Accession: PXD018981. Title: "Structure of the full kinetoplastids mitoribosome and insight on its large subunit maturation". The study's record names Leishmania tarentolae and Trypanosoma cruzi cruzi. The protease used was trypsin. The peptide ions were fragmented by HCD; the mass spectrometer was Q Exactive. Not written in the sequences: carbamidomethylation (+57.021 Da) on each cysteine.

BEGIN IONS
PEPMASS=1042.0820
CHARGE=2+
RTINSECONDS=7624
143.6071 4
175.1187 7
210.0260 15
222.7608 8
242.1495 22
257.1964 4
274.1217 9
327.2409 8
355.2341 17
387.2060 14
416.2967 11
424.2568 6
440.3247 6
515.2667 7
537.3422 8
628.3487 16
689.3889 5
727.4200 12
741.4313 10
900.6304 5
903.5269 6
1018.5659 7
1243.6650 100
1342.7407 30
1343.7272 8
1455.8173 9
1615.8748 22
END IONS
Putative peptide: IGALLCIVPQDTISADKLR
Confidence: 99%
Modifications: only the fixed ones
Molecular formula: C91H159N25O28S
Theoretical neutral mass: 2082.1507 Da
Mass error: -0.6 ppm
Cleavages seen: 10 of 18
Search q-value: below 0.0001
Protein match: AMP-dependent synthetase/ligase domain-containing protein (LtaPh_3006500, A0A640KM09)
Location: 140-158
Observed mass: 2082.149 Da
Residues whose order the peaks leave open: I1-A3, L5-C6, P9-Q10, T12-I13, S14-D16, K17-L18
Peaks accounted for:
mz,ion
175.1187,y1
242.1495,b3
274.1217,internal LC
327.2409,a4
355.2341,b4
387.2060,internal LLC
416.2967,y3
628.3487,b6
689.3889,y6
741.4313,b7
903.5269,y8
1018.5659,y9
1243.6650,y11
1342.7407,y12
1455.8173,y13